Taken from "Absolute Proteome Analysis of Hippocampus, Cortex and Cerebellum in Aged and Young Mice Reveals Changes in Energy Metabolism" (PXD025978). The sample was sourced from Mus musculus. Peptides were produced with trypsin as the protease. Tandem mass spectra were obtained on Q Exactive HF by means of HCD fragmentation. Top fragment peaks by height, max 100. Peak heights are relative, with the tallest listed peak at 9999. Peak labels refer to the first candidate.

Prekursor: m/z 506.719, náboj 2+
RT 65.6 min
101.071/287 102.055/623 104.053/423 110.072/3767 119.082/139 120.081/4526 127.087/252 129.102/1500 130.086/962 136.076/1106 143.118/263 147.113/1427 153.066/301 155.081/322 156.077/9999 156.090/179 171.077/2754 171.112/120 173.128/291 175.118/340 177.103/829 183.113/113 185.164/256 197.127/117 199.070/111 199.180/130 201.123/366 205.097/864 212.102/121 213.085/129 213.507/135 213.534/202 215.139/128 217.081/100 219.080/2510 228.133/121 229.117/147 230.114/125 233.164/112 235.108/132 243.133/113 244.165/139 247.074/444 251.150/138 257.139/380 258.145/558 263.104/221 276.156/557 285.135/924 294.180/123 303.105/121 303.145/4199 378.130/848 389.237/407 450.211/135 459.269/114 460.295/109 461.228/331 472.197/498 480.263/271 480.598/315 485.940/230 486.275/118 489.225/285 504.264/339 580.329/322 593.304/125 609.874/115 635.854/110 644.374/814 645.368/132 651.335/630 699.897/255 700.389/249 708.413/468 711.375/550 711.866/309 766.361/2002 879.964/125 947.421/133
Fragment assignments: {"147.113": "y1 +K", "276.156": "y2 +E", "389.237": "y3 +I", "504.264": "y4 +D", "651.335": "y5 +F", "766.361": "y6 +D", "247.074": "b2 +DM", "129.102": "y1-H2O", "130.086": "y1-NH3", "258.145": "y2-H2O", "219.080": "a2", "378.130": "int. DFD", "102.055": "Imm-E", "104.053": "Imm-M", "120.081": "Imm-F"}
Match: DMDFDIEK (confidence 0.99)
Explained intensity: 33%
Backbone bonds with an ion: 6 of 7
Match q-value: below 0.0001
Residues the ladder does not order: D1-M2